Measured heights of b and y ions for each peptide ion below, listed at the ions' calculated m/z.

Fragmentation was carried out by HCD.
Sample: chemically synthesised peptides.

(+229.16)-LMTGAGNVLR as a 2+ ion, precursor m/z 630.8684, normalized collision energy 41
175.119 | 100 y1
288.203 | 13 y2
343.254 | 60 b1
387.271 | 6 y3
474.295 | 28 b2
501.314 | 2 y4
558.336 | 7 y5
575.342 | 17 b3
629.373 | 6 y6
632.364 | 39 b4
686.394 | 20 y7
703.401 | 27 b5
760.422 | 52 b6
787.442 | 25 y8
874.465 | 89 b7
918.483 | 41 y9
973.534 | 13 b8

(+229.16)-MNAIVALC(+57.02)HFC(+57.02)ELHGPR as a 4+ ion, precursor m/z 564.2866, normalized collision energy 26
233.630 | 6 y4++
272.172 | 2 y2
290.172 | 6 y5++
329.193 | 12 y3
361.211 | 1 b1
384.850 | 3 y9+++
434.708 | 1 y7++
438.194 | 4 y10+++
466.252 | 11 y4
475.254 | 14 b2
475.889 | 6 y11+++
499.568 | 13 y12+++
508.243 | 5 y8++
532.591 | 22 y13+++
546.291 | 92 b3
570.285 | 2 y14+++
576.772 | 19 y9++
579.336 | 3 y5
620.331 | 1 b9++
642.651 | 3 b14+++
656.787 | 33 y10++
659.375 | 51 b4
693.865 | 1 b10++
708.379 | 2 y6
713.329 | 33 y11++
748.848 | 84 y12++
758.443 | 11 b5
773.880 | 1 b11++
798.382 | 100 y13++
829.480 | 11 b6
838.401 | 10 b12++
854.924 | 4 y14++
868.409 | 4 y7
894.943 | 4 b13++
942.564 | 3 b7
1015.478 | 4 y8
1152.537 | 2 y9

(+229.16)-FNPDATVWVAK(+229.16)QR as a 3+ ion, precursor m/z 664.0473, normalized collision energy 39
175.119 | 42 y1
303.178 | 9 y2
330.721 | 3 y3++
366.240 | 9 y4++
377.239 | 49 b1
415.774 | 9 y5++
491.282 | 100 b2
508.814 | 31 y6++
558.348 | 12 y7++
588.334 | 4 b3
608.872 | 6 y8++
644.390 | 62 y9++
660.435 | 10 y3
701.904 | 3 y10++
703.361 | 65 b4
731.473 | 36 y4
750.430 | 42 y11++
774.398 | 32 b5
807.452 | 24 y12++
830.541 | 31 y5
844.482 | 4 b11++
875.446 | 38 b6
908.512 | 10 b12++
974.514 | 25 b7
1016.620 | 39 y6
1115.689 | 9 y7
1160.594 | 4 b8
1216.736 | 7 y8
1259.662 | 2 b9
1287.773 | 3 y9
1499.853 | 4 y11

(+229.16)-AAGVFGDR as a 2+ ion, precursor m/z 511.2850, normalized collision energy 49
175.119 | 100 y1
290.146 | 5 y2
301.207 | 33 b1
347.167 | 7 y3
372.244 | 29 b2
429.266 | 94 b3
494.236 | 8 y4
528.334 | 41 b4
593.304 | 2 y5
650.326 | 4 y6
675.403 | 3 b5
721.363 | 5 y7
732.424 | 1 b6

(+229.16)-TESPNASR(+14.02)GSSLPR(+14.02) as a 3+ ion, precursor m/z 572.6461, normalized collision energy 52
189.135 | 65 y1
286.187 | 26 y2
331.218 | 25 b1
399.271 | 8 y3
460.260 | 77 b2
486.303 | 11 y4
547.292 | 100 b3
573.336 | 9 y5
585.323 | 3 y11++
630.357 | 43 y6
659.333 | 4 b11++
758.388 | 23 b5
829.425 | 7 b6
916.457 | 4 b7

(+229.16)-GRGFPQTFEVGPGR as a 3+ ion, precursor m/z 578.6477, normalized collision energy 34
165.100 | 1 y3++
175.119 | 23 y1
193.611 | 1 y4++
222.150 | 7 b2++
232.140 | 2 y2
250.661 | 7 b3++
324.195 | 10 b4++
329.193 | 9 y3
372.721 | 7 b5++
386.215 | 37 y4
436.751 | 25 b6++
485.283 | 53 y5
487.274 | 23 b7++
544.280 | 9 y10++
560.809 | 22 b8++
614.326 | 31 y6
625.330 | 100 b9++
647.383 | 4 b4
674.864 | 23 b10++
703.375 | 45 b11++
751.901 | 1 b12++
761.394 | 25 y7
780.412 | 13 b13++
862.442 | 21 y8
872.494 | 2 b6
990.500 | 4 y9
1087.553 | 7 y10
1249.653 | 2 b9
1291.643 | 1 y12

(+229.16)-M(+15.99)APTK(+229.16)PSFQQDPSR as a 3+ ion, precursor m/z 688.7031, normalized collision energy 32
175.119 | 7 y1
359.204 | 100 y3
377.206 | 4 b1
448.243 | 3 b2
502.304 | 9 b5++
594.347 | 1 b7++
709.883 | 2 y10++
731.910 | 2 b9++
795.939 | 2 b10++
808.933 | 7 y12++
844.452 | 7 y13++
853.453 | 55 b11++
945.495 | 2 b13++
1061.501 | 6 y9

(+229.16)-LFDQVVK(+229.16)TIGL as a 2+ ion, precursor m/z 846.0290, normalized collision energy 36
343.254 | 66 b1
490.323 | 26 b2
605.350 | 100 b3
644.905 | 66 b7++
695.429 | 97 b8++
733.408 | 37 b4
751.971 | 69 b9++
760.513 | 42 y5
780.482 | 45 b10++
832.477 | 40 b5
859.581 | 27 y6
931.545 | 26 b6
958.650 | 10 y7
1086.708 | 29 y8
1201.735 | 10 y9
1348.804 | 19 y10

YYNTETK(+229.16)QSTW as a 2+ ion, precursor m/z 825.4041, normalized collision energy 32
205.097 | 31 y1
306.145 | 24 y2
327.134 | 44 b2
441.177 | 17 b3
521.235 | 5 y4
671.267 | 6 b5
878.493 | 47 y5
979.541 | 100 y6
1108.584 | 63 y7
1129.573 | 31 b7
1209.631 | 61 y8
1257.631 | 19 b8
1323.674 | 66 y9
1344.663 | 10 b9

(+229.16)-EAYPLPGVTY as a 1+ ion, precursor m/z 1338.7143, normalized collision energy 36
283.129 | 5 y2
359.213 | 44 b1
430.250 | 85 b2
536.271 | 15 y5
593.313 | 100 b3
649.356 | 1 y6
690.366 | 26 b4
803.450 | 16 b5
957.524 | 4 b7

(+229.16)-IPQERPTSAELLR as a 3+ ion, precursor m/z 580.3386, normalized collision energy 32
175.119 | 46 y1
288.203 | 9 y2
343.254 | 50 b1
401.287 | 19 y3
427.258 | 49 b5++
443.753 | 9 y8++
521.804 | 21 y9++
530.330 | 4 y4
568.366 | 13 b3
569.825 | 2 b8++
586.325 | 3 y10++
601.367 | 5 y5
605.343 | 10 b9++
669.864 | 89 b10++
688.399 | 10 y6
697.408 | 12 b4
698.881 | 100 y12++
726.406 | 76 b11++
782.948 | 38 b12++
789.446 | 8 y7
886.499 | 55 y8

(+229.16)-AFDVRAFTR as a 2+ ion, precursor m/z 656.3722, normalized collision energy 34
175.119 | 34 y1
276.167 | 4 y2
301.207 | 23 b1
375.224 | 26 y6++
409.740 | 6 b5++
423.235 | 4 y3
432.738 | 1 y7++
445.258 | 2 b6++
448.276 | 11 b2
494.272 | 13 y4
506.272 | 1 y8++
518.792 | 3 b7++
563.303 | 100 b3
569.316 | 5 b8++
650.373 | 1 y5
662.371 | 9 b4
749.442 | 23 y6
818.472 | 4 b5
864.469 | 2 y7
1011.537 | 2 y8
1036.578 | 2 b7

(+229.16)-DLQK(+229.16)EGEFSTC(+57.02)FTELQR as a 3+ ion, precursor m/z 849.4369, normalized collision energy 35
175.119 | 97 y1
303.178 | 16 y2
345.197 | 93 b1
416.262 | 59 y3
458.281 | 35 b2
472.302 | 29 b4++
536.824 | 57 b5++
545.304 | 10 y4
565.335 | 25 b6++
586.340 | 29 b3
629.856 | 100 b7++
646.352 | 19 y5
703.390 | 48 b8++
746.906 | 35 b9++
793.420 | 21 y6
797.430 | 25 b10++
877.445 | 34 b11++
943.598 | 2 b4
950.979 | 14 b12++
953.451 | 18 y7
980.985 | 14 y14++
1001.503 | 14 b13++
1045.015 | 9 y15++
1054.499 | 16 y8
1066.025 | 25 b14++
1072.640 | 3 b5
1101.557 | 29 y16++
1122.567 | 4 b15++
1141.531 | 27 y9
1186.596 | 22 b16++
1258.704 | 4 b7
1288.599 | 23 y10
1405.773 | 2 b8
1417.642 | 5 y11
1474.663 | 22 y12
1603.706 | 9 y13

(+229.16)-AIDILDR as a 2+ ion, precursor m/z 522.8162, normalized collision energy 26
175.119 | 97 y1
290.146 | 2 y2
301.207 | 9 b1
403.230 | 2 y3
414.291 | 7 b2
516.314 | 93 y4
529.318 | 100 b3
631.341 | 6 y5
642.402 | 23 b4
744.425 | 9 y6
755.486 | 20 b5
870.513 | 99 b6